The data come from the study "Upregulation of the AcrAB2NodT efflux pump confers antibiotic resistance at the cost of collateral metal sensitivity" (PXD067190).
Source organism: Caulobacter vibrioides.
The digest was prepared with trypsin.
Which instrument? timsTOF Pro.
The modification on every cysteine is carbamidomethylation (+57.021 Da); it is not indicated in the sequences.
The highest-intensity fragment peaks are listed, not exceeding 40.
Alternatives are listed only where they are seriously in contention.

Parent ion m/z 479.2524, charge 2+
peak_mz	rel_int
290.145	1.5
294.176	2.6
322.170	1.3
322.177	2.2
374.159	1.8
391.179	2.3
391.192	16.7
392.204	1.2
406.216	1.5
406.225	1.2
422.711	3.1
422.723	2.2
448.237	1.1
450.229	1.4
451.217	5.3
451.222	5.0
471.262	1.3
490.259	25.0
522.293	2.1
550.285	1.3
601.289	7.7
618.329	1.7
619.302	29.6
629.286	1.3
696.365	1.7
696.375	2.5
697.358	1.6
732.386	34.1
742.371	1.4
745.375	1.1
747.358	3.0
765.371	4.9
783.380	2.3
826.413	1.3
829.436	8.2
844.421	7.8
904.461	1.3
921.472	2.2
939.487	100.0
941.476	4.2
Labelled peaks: 290.145 [y2], 391.192 [y3], 490.259 [y4], 619.302 [y5], 732.386 [y6], 829.436 [y7], 783.380 [b7], 601.289 [y5-H2O], 406.216 [y7-H2O++], 322.177 [b3-NH3], 450.229 [b4-H2O], 451.217 [b4-NH3], 550.285 [b5-NH3], 765.371 [b7-H2O]
Best candidate: QPLEVTDR
Chance of being right: 0.99
Modified residues: none | Molecular formula: C40H68N12O15 | Mass error: -2.6 ppm | Source protein: Small ribosomal subunit protein uS9 (rpsI, Q9A8H6) | Protein's organism: Caulobacter vibrioides | Measured neutral mass: 956.490 Da | Cleavage: one end was not made by the enzyme